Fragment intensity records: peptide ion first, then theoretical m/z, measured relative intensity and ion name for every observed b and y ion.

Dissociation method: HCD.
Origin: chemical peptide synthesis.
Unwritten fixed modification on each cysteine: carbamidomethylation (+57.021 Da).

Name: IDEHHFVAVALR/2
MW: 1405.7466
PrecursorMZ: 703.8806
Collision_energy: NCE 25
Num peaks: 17
175.119 18 y1
229.118 10 b2
359.240 7 y3
456.774 12 y8²⁺
495.220 30 b4
525.304 61 y9²⁺
529.346 26 y5
589.825 100 y10²⁺
628.414 35 y6
632.279 37 b5
775.482 86 y7
779.347 20 b6
878.416 11 b7
912.541 95 y8
949.453 8 b8
1048.521 8 b9
1119.558 6 b10

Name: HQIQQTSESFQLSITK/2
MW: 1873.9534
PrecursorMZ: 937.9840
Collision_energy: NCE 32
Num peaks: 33
147.113 13 y1
248.160 44 y2
266.125 100 b2
361.245 12 y3
379.209 35 b3
448.277 34 y4
507.267 22 b4
520.244 6 b9²⁺
561.361 18 y5
593.778 3 b10²⁺
635.326 17 b5
657.807 8 b11²⁺
689.419 8 y6
714.349 7 b12²⁺
736.374 8 b6
757.865 3 b13²⁺
823.406 4 b7
836.488 7 y7
923.520 14 y8
952.448 15 b8
1039.480 12 b9
1052.562 6 y9
1139.594 19 y10
1186.549 13 b10
1240.642 22 y11
1314.607 18 b11
1368.701 15 y12
1427.691 9 b12
1496.759 28 y13
1514.723 5 b13
1609.843 36 y14
1627.807 4 b14
1737.902 5 y15

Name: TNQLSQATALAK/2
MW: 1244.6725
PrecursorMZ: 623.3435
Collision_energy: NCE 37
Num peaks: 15
147.113 27 y1
216.098 100 b2
218.150 48 y2
331.234 36 y3
344.156 61 b3
402.271 33 y4
457.241 7 b4
503.319 32 y5
574.356 39 y6
672.331 1 b6
702.414 14 y7
743.368 1 b7
789.446 74 y8
902.531 27 y9
1030.589 7 y10

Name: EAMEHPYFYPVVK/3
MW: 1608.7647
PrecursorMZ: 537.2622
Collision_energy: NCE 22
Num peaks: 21
147.113 4 y1
201.087 4 b2
221.655 18 y4²⁺
246.181 4 y2
303.186 10 y5²⁺
332.127 1 b3
345.250 2 y3
376.721 4 y6²⁺
442.302 62 y4
506.779 21 y8²⁺
575.308 36 y9²⁺
598.229 2 b5
605.366 25 y5
633.268 1 b10²⁺
639.830 100 y10²⁺
705.350 97 y11²⁺
732.337 10 b12²⁺
740.868 10 y12²⁺
752.434 12 y6
915.497 2 y7
1012.550 14 y8

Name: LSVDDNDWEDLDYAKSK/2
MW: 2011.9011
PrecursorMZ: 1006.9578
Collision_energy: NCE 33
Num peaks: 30
147.113 15 y1
201.123 74 b2
234.145 91 y2
362.240 72 y3
415.219 19 b4
433.277 73 y4
530.246 16 b5
596.340 100 y5
627.804 5 y10²⁺
644.289 8 b6
685.317 2 y11²⁺
711.367 68 y6
759.316 21 b7
799.852 16 y13²⁺
824.451 61 y7
857.366 25 y14²⁺
906.900 19 y15²⁺
939.478 78 y8
945.395 2 b8
950.416 19 y16²⁺
1068.521 83 y9
1074.438 2 b9
1189.464 7 b10
1254.600 75 y10
1369.627 34 y11
1417.575 3 b12
1483.670 22 y12
1598.697 13 y13
1713.724 15 y14
1812.792 1 y15

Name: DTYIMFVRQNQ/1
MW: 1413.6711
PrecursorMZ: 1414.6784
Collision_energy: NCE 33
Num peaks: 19
147.076 3 y1
217.082 4 b2
261.119 3 y2
380.145 39 b3
389.178 10 y3
493.229 62 b4
545.279 15 y4
624.270 37 b5
644.347 9 y5
771.338 28 b6
791.416 8 y6
870.407 11 b7
922.456 7 y7
1026.508 26 b8
1035.540 5 y8
1154.566 6 b9
1198.604 5 y9
1268.609 20 b10
1299.651 100 y10

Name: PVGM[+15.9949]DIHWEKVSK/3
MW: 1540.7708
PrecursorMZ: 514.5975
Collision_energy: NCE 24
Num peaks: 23
147.113 3 y1
197.128 18 b2
234.145 6 y2
333.213 1 y3
383.681 9 b7²⁺
388.719 4 y6²⁺
457.248 8 y7²⁺
461.308 2 y4
513.790 72 y8²⁺
516.212 39 b5
541.242 2 b9²⁺
571.304 1 y9²⁺
590.351 4 y5
605.290 3 b10²⁺
629.296 4 b6
644.821 1 y10²⁺
654.824 4 b11²⁺
673.332 100 y11²⁺
698.340 6 b12²⁺
722.866 35 y12²⁺
766.355 4 b7
776.430 15 y6
913.489 3 y7

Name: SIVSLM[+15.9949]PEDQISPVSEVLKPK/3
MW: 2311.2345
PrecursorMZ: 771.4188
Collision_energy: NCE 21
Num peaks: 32
201.123 47 b2
244.166 4 y2
300.192 21 b3
372.261 1 y3
387.224 8 b4
400.747 1 y7²⁺
485.345 1 y4
498.808 5 y9²⁺
500.308 5 b5
542.324 4 y10²⁺
584.413 1 y5
598.866 1 y11²⁺
647.343 15 b6
662.895 1 y12²⁺
713.456 1 y6
720.409 1 y13²⁺
744.396 1 b7
784.930 1 y14²⁺
800.488 1 y7
833.457 100 y15²⁺
906.974 49 y16²⁺
963.516 18 y17²⁺
988.466 1 b9
996.609 4 y9
1007.032 65 y18²⁺
1056.567 50 y19²⁺
1083.641 3 y10
1116.524 1 b10
1196.725 1 y11
1229.608 1 b11
1316.640 1 b12
1665.906 1 y15